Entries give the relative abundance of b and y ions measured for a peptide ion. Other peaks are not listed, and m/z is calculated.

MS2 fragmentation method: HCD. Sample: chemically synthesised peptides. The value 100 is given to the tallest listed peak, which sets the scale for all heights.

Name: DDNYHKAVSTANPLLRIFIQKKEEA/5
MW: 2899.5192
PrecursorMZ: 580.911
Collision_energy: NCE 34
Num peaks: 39
219.098 3 y2
231.061 57 b2
302.669 3 y5++
345.104 23 b3
348.140 5 y3
366.698 4 y6++
422.683 33 b7++
423.240 4 y7++
472.217 21 b8++
476.235 46 y4
496.774 2 y8++
508.167 3 b4
515.733 7 b9++
528.987 96 y13+++
566.257 12 b10++
567.002 13 y14+++
590.681 6 y15+++
599.308 16 b16+++
601.775 16 b11++
604.330 31 y5
624.363 7 y16+++
631.367 9 y10++
637.002 6 b17+++
645.226 10 b5
653.374 14 y17+++
658.797 24 b12++
687.909 48 y11++
732.389 15 y6
744.451 22 y12++
773.321 7 b6
792.977 100 y13++
844.358 11 b7
845.473 4 y7
849.999 26 y14++
885.517 15 y15++
936.041 5 y16++
943.427 4 b8
955.000 3 b17++
979.557 7 y17++

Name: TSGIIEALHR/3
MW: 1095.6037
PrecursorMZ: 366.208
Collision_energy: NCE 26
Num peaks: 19
156.593 4 y2++
175.119 17 y1
189.087 15 b2
213.135 3 y3++
246.108 2 b3
248.653 3 y4++
312.178 25 y2
313.174 7 y5++
359.193 6 b4
369.716 35 y6++
425.262 26 y3
426.259 11 y7++
454.769 14 y8++
472.277 1 b5
496.299 59 y4
498.285 10 y9++
625.342 100 y5
738.426 62 y6
851.510 2 y7

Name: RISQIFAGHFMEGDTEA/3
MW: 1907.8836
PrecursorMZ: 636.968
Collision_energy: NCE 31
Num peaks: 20
219.098 5 y2
299.687 1 b5++
320.145 1 y3
373.221 2 b6++
485.283 20 b4
505.780 51 b9++
579.314 55 b10++
598.367 31 b5
644.835 31 b11++
709.356 53 b12++
737.867 20 b13++
745.436 13 b6
795.380 100 b14++
816.473 15 b7
820.357 2 y15++
845.904 19 b15++
873.494 19 b8
910.425 7 b16++
1010.553 16 b9
1157.621 6 b10

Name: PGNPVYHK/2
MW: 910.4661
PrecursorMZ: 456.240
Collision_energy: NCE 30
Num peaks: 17
147.113 20 y1
155.081 63 b2
269.124 89 b3
284.172 38 y2
322.182 11 y5++
366.177 5 b4
379.203 6 y6++
383.188 2 b7++
407.714 2 y7++
447.235 50 y3
465.246 8 b5
546.303 8 y4
628.309 13 b6
643.356 100 y5
757.399 33 y6
765.368 12 b7
814.421 79 y7

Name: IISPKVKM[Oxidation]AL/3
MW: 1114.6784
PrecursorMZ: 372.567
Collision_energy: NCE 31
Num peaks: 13
132.102 34 y1
203.139 22 y2
227.175 10 b2
350.174 20 y3
353.220 15 y6++
401.746 100 y7++
445.262 51 y8++
478.269 32 y4
501.804 7 y9++
577.338 32 y5
705.433 36 y6
802.486 48 y7
889.518 16 y8

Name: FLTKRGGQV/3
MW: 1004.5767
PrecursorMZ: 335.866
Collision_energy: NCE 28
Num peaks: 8
118.086 100 y1
261.160 65 b2
373.219 77 y7++
380.727 35 b7++
429.761 50 y8++
444.756 15 b8++
644.384 28 y6
745.432 26 y7

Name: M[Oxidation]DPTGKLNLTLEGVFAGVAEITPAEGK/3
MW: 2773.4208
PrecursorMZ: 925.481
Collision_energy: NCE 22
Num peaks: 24
147.113 5 y1
204.134 20 y2
501.267 100 y5
602.314 67 y6
693.850 59 b13++
715.398 25 y7
743.385 49 b14++
759.371 9 b7
787.907 8 y16++
816.919 25 b15++
844.441 73 y8
844.449 73 y17++
852.437 41 b16++
873.413 17 b8
880.948 24 b17++
915.478 86 y9
930.482 23 b18++
966.001 19 b19++
1014.547 38 y10
1030.522 25 b20++
1071.568 95 y11
1137.588 23 b22++
1142.605 23 y12
1289.674 26 y13

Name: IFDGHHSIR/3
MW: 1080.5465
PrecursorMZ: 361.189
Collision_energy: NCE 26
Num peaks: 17
175.119 12 y1
256.651 8 y4++
261.160 2 b2
288.203 4 y2
325.180 23 y5++
353.691 42 y6++
375.235 30 y3
376.187 1 b3
411.204 60 y7++
454.225 1 b8++
484.738 100 y8++
512.294 62 y4
570.267 1 b5
649.353 3 y5
706.374 8 y6
794.358 1 b7
821.401 4 y7

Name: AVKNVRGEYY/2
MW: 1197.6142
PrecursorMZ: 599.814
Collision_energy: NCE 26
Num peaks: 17
171.113 11 b2
182.081 11 y1
299.208 2 b3
345.145 12 y2
413.251 5 b4
427.746 6 b8++
509.277 39 b9++
512.319 2 b5
514.762 100 y8++
564.296 12 y9++
668.420 5 b6
687.310 8 y5
786.378 11 y6
854.484 12 b8
900.421 56 y7
1017.548 11 b9
1028.516 41 y8

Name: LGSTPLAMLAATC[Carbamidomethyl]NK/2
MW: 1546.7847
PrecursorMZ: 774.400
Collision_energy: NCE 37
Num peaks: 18
147.113 12 y1
171.113 67 b2
258.145 30 b3
261.156 35 y2
359.193 3 b4
421.186 59 y3
456.245 3 b5
522.234 81 y4
593.271 78 y5
595.307 7 y11++
664.308 100 y6
771.407 2 b8
777.392 68 y7
908.433 61 y8
979.470 91 y9
1092.554 28 y10
1189.607 66 y11
1434.708 2 y14

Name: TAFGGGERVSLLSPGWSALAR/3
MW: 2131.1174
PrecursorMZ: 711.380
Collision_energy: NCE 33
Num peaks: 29
173.092 29 b2
175.119 26 y1
320.160 4 b3
359.240 3 y3
429.235 45 y8++
430.277 7 y4
472.751 10 y9++
481.738 4 b10++
517.309 28 y5
678.885 23 y13++
703.389 24 y6
756.936 4 y14++
760.410 36 y7
776.369 3 b8
808.415 3 b16++
849.968 35 y16++
857.463 78 y8
875.437 6 b9
878.479 19 y17++
906.989 67 y18++
944.495 35 y9
962.469 6 b10
980.524 100 y19++
1016.042 6 y20++
1057.579 9 y10
1075.553 18 b11
1170.663 3 y11
1188.637 12 b12
1275.669 20 b13

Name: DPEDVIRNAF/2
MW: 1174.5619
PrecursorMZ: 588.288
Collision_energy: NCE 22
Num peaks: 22
166.086 32 y1
213.087 18 b2
237.123 11 y2
342.130 26 b3
351.166 7 y3
360.214 1 y6++
413.209 2 b7++
457.157 33 b4
470.230 39 b8++
482.248 6 y8++
505.749 100 b9++
507.267 41 y4
530.775 31 y9++
556.225 40 b5
620.352 48 y5
669.309 14 b6
719.420 18 y6
825.410 10 b7
834.447 28 y7
939.453 8 b8
963.489 14 y8
1010.490 17 b9

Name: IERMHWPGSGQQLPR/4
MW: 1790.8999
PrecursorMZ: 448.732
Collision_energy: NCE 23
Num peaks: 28
136.589 5 y2++
175.119 12 y1
193.132 3 y3++
243.134 11 b2
257.161 3 y4++
272.172 100 y2
321.190 1 y5++
384.519 1 b10+++
385.256 47 y3
427.205 27 b11+++
427.211 27 b6++
469.891 3 b12+++
470.254 5 y9++
475.737 1 b7++
504.248 15 b8++
513.314 49 y4
517.265 2 y13+++
530.276 1 b4
547.764 20 b9++
560.279 3 y14+++
563.294 2 y10++
576.274 50 b10++
640.304 65 b11++
667.334 8 b5
697.343 1 y12++
704.333 49 b12++
760.875 1 b13++
853.414 14 b6

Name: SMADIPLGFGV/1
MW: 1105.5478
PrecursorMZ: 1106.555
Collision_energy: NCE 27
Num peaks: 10
219.080 2 b2
290.117 2 b3
379.198 4 y4
405.144 16 b4
518.228 6 b5
589.334 100 y6
615.281 4 b6
702.419 4 y7
785.386 4 b8
932.455 6 b9